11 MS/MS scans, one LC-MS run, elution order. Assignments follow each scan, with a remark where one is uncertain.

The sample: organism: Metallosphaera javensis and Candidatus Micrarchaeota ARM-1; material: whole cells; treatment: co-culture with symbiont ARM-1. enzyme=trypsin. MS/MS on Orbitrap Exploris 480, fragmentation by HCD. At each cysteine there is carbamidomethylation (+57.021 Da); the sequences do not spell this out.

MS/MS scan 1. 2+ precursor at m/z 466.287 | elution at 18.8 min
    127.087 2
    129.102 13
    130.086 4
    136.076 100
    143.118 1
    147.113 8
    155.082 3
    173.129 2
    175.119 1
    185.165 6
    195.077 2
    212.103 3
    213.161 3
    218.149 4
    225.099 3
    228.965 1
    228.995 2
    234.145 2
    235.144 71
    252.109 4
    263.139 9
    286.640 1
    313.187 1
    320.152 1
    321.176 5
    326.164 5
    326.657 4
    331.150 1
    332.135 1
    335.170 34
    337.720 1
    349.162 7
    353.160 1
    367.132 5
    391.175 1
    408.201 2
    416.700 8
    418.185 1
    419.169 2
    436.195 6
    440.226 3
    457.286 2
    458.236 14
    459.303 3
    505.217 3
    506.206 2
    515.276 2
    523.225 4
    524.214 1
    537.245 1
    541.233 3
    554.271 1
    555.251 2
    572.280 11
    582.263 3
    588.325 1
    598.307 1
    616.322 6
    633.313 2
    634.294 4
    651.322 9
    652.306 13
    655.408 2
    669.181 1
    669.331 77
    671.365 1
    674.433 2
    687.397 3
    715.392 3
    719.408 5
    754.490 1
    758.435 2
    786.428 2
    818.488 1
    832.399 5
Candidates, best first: unassigned

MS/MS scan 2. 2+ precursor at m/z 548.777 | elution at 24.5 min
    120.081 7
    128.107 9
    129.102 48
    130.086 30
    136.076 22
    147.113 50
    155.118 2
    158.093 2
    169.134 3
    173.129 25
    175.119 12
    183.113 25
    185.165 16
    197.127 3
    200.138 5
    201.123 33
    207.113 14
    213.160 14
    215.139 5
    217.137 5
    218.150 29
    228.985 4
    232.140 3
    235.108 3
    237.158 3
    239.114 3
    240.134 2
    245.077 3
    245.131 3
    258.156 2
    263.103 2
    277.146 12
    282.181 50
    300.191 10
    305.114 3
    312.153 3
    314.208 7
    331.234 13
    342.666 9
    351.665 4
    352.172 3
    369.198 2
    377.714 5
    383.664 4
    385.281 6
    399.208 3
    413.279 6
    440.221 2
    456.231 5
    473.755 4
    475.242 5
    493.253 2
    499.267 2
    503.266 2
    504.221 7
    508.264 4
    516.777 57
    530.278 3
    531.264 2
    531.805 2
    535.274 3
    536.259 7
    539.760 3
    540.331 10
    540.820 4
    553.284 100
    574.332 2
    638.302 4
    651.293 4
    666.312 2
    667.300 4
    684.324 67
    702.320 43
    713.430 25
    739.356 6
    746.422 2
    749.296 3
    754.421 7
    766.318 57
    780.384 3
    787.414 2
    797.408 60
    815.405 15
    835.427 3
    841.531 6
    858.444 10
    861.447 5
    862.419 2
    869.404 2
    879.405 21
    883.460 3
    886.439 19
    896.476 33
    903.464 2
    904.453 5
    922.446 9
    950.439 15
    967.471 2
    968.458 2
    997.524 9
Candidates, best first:
#1 REM(ox)AFDLAK (70%)
Peak labels: 147.113 = y1 | 218.150 = y2 | 331.234 = y3 | 504.221 = b4 | 651.293 = b5 | 766.318 = b6 | 383.664 = b6++ | 879.405 = b7 | 950.439 = b8 | 129.102 = y1-H2O | 130.086 = y1-NH3 | 200.138 = y2-H2O | 201.123 = y2-NH3 | 314.208 = y3-NH3 | 702.320 = b6-CH4SO | 749.296 = b6-NH3 | 815.405 = b7-CH4SO | 886.439 = b8-CH4SO | 258.156 = a2 | 922.446 = a8 | 516.777 = parent-CH4SO++ | 120.081 = immonium F
Further peaks fit a co-eluting peptide: VTVIMPSHGR (2+, m/z 548.80): 175.119 = y1 | 232.140 = y2 | 300.191 = b3 | 369.198 = y3 | 413.279 = b4 | 456.231 = y4 | 553.284 = y5 | 684.324 = y6 | 797.408 = y7 | 896.476 = y8 | 997.524 = y9

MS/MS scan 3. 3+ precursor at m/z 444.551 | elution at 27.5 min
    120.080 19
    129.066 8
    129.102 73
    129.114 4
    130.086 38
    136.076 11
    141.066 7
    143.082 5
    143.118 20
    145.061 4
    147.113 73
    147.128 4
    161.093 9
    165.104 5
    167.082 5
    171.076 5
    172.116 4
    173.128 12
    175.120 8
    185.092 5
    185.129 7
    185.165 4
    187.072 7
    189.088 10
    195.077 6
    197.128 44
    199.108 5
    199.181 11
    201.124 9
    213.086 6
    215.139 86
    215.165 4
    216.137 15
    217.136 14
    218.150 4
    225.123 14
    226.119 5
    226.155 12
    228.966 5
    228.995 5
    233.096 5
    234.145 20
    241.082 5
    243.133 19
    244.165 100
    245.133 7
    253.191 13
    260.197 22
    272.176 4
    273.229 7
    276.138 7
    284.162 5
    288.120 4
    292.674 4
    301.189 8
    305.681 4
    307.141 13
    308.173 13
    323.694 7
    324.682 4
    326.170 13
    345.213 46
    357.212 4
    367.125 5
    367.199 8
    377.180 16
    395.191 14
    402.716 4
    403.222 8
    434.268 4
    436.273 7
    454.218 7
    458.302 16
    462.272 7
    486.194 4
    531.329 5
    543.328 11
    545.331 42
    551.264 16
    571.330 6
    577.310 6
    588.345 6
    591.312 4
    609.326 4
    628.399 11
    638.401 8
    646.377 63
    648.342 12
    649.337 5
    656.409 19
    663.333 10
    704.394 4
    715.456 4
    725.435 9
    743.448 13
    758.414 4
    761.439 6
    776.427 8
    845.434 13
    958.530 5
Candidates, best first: none found

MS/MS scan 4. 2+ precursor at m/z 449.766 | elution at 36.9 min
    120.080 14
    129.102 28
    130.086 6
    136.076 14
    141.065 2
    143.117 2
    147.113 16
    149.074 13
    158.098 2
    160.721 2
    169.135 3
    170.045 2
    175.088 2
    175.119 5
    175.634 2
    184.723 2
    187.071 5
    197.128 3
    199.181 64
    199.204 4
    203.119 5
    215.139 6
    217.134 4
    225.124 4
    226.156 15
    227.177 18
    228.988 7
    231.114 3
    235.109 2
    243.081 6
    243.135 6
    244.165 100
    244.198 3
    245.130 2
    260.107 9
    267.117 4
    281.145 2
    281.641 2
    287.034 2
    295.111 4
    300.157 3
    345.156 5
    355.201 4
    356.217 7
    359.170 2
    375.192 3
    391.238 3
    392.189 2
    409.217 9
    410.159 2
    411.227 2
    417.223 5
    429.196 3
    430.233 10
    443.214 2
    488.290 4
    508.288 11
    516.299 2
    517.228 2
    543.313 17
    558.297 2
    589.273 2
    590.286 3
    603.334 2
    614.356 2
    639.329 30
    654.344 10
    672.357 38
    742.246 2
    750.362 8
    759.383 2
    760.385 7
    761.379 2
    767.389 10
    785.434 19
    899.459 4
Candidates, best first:
#1 LIELGEPK (95%)
Elemental formula: C41H71N9O13
Calculated monoisotopic mass: 897.5171 Da
Intensity explained: 60%
Cleavages seen: 6 of 7
Peak labels: 147.113 = y1 | 244.165 = y2 | 430.233 = y4 | 543.313 = y5 | 672.357 = y6 | 785.434 = y7 | 227.177 = b2 | 356.217 = b3 | 129.102 = y1-H2O | 130.086 = y1-NH3 | 226.156 = y2-H2O | 355.201 = y3-H2O | 654.344 = y6-H2O | 199.181 = a2 | 187.071 = int. GE | 215.139 = int. IE-CO | 225.124 = int. IE-H2O | 243.135 = int. IE | 300.157 = int. ELG | 429.196 = int. ELGE

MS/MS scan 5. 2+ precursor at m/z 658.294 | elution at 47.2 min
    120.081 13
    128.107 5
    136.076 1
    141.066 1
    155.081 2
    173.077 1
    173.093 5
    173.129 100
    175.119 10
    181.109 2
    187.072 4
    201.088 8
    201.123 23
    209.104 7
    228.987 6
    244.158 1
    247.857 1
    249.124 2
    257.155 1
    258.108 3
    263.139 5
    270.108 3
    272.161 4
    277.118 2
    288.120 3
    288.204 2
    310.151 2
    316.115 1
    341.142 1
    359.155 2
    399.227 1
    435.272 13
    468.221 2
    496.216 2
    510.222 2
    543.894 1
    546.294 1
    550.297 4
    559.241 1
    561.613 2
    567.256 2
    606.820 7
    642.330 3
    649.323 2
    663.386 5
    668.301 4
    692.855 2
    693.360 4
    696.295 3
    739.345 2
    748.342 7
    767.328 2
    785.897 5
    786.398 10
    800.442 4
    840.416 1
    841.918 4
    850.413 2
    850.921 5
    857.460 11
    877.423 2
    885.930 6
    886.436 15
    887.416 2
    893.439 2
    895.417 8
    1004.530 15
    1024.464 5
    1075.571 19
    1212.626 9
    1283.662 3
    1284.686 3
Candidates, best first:
#1 GSFEFSDEELR (85%)
Elemental formula: C57H82N14O22
Calculated monoisotopic mass: 1314.5728 Da
Intensity explained: 11%
Cleavages seen: 6 of 10
Peak labels: 175.119 = y1 | 288.204 = y2 | 546.294 = y4 | 748.342 = y6 | 895.417 = y7 | 1024.464 = y8 | 120.081 = immonium F
Further peaks fit a co-eluting peptide: SIAEGETAHAFGHLDFIR (3+, m/z 657.66): 201.123 = b2 | 272.161 = b3 | 435.272 = y3 | 550.297 = y4 | 663.386 = y5 | 800.442 = y6 | 857.460 = y7 | 1004.530 = y8 | 1075.571 = y9 | 1212.626 = y10 | 1283.662 = y11

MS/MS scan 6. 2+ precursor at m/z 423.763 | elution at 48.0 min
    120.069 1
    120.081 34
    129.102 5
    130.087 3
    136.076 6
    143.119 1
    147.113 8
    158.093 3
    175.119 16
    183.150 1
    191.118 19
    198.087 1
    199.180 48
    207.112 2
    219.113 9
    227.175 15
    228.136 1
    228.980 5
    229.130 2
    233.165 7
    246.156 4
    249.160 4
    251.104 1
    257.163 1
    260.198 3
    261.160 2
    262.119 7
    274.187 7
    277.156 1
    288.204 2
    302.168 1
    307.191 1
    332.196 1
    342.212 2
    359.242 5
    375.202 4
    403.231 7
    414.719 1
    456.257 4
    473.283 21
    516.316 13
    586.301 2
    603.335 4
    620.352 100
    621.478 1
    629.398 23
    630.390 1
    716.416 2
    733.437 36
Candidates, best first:
#1 ILFNLAR (95%)
Elemental formula: C40H67N11O9
Calculated monoisotopic mass: 845.5123 Da
Intensity explained: 70%
Cleavages seen: 6 of 6
Peak labels: 175.119 = y1 | 246.156 = y2 | 359.242 = y3 | 473.283 = y4 | 620.352 = y5 | 733.437 = y6 | 227.175 = b2 | 158.093 = y1-NH3 | 229.130 = y2-NH3 | 342.212 = y3-NH3 | 456.257 = y4-NH3 | 302.168 = y5-NH3++ | 199.180 = a2 | 228.136 = int. NL | 233.165 = int. LF-CO | 261.160 = int. LF | 262.119 = int. FN | 375.202 = int. LFN | 120.081 = immonium F

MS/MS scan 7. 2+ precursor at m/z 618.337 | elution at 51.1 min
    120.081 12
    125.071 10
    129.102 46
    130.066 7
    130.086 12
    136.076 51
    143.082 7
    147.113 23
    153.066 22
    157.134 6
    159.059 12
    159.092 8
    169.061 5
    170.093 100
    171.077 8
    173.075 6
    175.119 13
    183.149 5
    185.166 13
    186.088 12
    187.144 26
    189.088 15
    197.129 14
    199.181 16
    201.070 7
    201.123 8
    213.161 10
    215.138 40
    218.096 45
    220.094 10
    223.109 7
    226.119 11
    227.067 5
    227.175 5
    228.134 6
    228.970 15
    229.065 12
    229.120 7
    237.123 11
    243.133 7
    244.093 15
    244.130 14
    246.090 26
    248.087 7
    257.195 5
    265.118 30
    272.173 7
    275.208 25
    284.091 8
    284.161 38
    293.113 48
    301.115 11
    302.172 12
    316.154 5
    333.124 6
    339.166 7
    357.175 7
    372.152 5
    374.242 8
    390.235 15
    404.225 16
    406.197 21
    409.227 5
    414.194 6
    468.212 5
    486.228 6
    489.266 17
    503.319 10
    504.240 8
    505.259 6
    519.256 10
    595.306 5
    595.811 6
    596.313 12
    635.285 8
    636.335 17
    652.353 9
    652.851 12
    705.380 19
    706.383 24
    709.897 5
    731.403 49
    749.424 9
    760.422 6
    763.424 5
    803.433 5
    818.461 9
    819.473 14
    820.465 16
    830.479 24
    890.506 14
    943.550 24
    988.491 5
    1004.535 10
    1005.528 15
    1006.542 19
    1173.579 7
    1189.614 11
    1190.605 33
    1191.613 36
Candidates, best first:
#1 YELVIVDTAGR (80%)
Peak labels: 175.119 = y1 | 404.225 = y4 | 519.256 = y5 | 731.403 = y7 | 830.479 = y8 | 943.550 = y9 | 293.113 = b2 | 406.197 = b3 | 505.259 = b4 | 1004.535 = b9 | 265.118 = a2 | 136.076 = immonium Y

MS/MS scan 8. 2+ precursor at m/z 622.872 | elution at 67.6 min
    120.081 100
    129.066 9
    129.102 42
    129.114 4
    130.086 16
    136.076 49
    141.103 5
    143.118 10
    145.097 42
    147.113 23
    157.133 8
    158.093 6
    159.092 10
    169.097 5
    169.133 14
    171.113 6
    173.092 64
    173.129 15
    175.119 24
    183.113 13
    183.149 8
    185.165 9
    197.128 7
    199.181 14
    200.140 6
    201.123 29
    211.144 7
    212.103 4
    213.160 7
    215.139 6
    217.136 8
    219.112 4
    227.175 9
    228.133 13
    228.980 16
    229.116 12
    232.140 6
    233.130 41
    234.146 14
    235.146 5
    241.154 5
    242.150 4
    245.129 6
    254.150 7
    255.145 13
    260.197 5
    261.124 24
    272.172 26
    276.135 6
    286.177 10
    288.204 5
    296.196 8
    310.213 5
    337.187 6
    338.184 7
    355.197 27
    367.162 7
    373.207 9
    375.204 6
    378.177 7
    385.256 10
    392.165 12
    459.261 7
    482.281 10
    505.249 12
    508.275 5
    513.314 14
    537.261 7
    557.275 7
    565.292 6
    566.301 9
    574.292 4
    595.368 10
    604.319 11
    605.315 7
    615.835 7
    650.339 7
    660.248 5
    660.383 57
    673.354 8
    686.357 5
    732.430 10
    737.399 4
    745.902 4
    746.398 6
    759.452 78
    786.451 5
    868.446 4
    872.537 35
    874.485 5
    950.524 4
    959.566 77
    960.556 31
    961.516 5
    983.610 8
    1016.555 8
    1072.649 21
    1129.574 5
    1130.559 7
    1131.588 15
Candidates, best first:
#1 TALSIVFQIPR (99%)
Elemental formula: C58H97N15O15
Calculated monoisotopic mass: 1243.7289 Da
Intensity explained: 51%
Cleavages seen: 9 of 10
Peak labels: 175.119 = y1 | 272.172 = y2 | 385.256 = y3 | 513.314 = y4 | 660.383 = y5 | 759.452 = y6 | 872.537 = y7 | 959.566 = y8 | 1072.649 = y9 | 173.092 = b2 | 286.177 = b3 | 373.207 = b4 | 732.430 = b7 | 158.093 = y1-NH3 | 255.145 = y2-NH3 | 355.197 = b4-H2O | 145.097 = a2 | 173.129 = int. LS-CO | 183.113 = int. LS-H2O | 183.149 = int. IP-CO | 185.165 = int. IV-CO | 201.123 = int. LS | 211.144 = int. IP | 213.160 = int. IV | 242.150 = int. QI | 276.135 = int. FQ | 375.204 = int. VFQ | 120.081 = immonium F | 129.114 = immonium R

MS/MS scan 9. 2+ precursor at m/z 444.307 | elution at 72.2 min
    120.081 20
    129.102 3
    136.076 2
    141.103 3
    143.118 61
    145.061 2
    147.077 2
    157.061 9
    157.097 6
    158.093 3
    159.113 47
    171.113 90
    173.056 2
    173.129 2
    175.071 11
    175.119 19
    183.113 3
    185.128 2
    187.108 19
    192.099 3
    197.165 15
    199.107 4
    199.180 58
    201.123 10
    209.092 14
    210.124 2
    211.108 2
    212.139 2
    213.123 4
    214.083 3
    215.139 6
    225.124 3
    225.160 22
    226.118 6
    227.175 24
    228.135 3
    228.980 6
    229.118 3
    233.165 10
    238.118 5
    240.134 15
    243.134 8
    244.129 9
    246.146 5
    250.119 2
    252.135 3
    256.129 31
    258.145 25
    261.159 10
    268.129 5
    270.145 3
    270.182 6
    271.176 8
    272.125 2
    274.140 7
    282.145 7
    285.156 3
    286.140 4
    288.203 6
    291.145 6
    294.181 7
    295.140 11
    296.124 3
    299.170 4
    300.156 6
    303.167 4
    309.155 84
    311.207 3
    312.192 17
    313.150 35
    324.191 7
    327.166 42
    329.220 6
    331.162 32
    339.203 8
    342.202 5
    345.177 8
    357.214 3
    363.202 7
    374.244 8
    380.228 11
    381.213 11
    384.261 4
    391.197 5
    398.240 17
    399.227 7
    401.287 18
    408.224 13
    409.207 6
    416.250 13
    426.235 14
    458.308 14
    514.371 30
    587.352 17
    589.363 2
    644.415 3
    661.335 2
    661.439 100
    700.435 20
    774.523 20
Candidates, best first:
#1 ILFILLR (95%)
Elemental formula: C45H78N10O8
Calculated monoisotopic mass: 886.6004 Da
Intensity explained: 24%
Cleavages seen: 6 of 6
Peak labels: 175.119 = y1 | 288.203 = y2 | 401.287 = y3 | 514.371 = y4 | 661.439 = y5 | 774.523 = y6 | 227.175 = b2 | 374.244 = b3 | 158.093 = y1-NH3 | 271.176 = y2-NH3 | 384.261 = y3-NH3 | 644.415 = y5-NH3 | 199.180 = a2 | 120.081 = immonium F

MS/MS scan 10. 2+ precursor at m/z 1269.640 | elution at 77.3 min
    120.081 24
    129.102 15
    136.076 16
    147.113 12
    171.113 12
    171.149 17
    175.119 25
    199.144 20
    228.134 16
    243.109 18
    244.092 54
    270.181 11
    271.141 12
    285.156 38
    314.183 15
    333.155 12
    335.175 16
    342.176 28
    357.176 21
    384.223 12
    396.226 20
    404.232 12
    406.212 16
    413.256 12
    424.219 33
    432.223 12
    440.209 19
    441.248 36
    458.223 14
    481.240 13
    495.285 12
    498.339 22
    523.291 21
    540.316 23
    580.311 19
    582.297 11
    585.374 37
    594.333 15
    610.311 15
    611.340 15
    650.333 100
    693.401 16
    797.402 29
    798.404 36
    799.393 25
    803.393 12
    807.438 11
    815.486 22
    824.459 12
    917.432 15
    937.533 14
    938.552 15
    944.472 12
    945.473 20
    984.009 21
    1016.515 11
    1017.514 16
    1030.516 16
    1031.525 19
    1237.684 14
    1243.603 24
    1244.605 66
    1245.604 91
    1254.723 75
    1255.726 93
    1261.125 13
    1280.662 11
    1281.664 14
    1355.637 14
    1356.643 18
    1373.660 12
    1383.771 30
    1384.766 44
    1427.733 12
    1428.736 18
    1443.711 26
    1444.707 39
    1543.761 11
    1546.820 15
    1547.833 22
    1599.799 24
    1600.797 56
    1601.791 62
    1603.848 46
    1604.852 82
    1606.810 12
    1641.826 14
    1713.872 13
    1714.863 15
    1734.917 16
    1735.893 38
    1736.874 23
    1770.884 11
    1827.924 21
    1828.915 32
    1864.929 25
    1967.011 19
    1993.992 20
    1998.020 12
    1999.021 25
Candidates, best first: no peptide assigned

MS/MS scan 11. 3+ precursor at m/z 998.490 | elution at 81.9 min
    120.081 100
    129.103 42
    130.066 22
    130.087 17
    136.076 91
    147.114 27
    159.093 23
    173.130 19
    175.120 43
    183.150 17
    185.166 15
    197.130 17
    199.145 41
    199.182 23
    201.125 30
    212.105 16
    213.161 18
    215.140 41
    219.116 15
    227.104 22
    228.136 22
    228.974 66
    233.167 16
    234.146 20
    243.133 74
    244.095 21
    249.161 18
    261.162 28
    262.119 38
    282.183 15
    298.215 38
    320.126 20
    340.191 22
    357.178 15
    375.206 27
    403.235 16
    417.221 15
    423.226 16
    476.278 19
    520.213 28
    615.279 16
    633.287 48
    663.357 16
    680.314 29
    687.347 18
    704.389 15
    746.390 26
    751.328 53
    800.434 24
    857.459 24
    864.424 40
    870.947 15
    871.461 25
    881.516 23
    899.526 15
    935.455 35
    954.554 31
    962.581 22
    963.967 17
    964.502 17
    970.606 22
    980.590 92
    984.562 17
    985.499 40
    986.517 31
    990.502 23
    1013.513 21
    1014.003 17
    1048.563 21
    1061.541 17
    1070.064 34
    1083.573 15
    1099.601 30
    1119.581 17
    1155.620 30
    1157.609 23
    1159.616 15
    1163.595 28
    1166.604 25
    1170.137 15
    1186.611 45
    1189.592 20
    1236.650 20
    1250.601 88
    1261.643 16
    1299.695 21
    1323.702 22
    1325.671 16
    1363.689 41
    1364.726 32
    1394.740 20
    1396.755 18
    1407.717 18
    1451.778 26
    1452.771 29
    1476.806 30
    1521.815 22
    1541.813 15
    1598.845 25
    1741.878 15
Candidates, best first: unassigned